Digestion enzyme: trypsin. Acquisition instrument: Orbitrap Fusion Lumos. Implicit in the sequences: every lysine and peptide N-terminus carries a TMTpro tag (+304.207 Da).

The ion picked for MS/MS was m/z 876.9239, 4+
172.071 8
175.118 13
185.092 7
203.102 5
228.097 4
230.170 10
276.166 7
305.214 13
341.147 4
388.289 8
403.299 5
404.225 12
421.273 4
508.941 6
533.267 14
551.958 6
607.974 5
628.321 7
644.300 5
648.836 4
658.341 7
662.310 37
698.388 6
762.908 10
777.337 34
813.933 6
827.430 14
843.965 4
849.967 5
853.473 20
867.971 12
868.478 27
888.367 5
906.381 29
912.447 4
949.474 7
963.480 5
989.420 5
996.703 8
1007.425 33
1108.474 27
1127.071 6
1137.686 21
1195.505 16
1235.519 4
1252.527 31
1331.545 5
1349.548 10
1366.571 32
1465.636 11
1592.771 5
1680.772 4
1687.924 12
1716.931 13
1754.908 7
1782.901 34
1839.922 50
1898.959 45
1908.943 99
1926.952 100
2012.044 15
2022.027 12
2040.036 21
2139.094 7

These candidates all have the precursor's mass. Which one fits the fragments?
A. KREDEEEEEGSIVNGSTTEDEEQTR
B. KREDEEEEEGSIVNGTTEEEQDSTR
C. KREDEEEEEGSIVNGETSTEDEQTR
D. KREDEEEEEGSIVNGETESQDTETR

A, namely KREDEEEEEGSIVNGSTTEDEEQTR.

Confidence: confident, 99%
Annotated peaks:
mz,ion
1926.952,b11
1908.943,b11-H2O
1839.922,b10
1898.959,a11
662.310,y5
777.337,y6
1782.901,b9
1007.425,y8
1366.571,y12
1252.527,y11
906.381,y7
1108.474,y9
1137.686,b4
2040.036,b12
1195.505,y10
2012.044,a12
827.430,b8²⁺
533.267,y4
305.214,tag ion
175.118,y1
2022.027,b12-H2O
404.225,y3
1465.636,y13
762.908,b7²⁺
1349.548,y12-NH3
172.071,NG internal
185.092,TT-H2O internal
2139.094,b13
1754.908,a9
276.166,y2
1127.071,b14²⁺
698.388,b6²⁺
551.958,b8³⁺
508.941,b7³⁺
203.102,TT internal
644.300,y5-H2O
989.420,y8-H2O
888.367,y7-H2O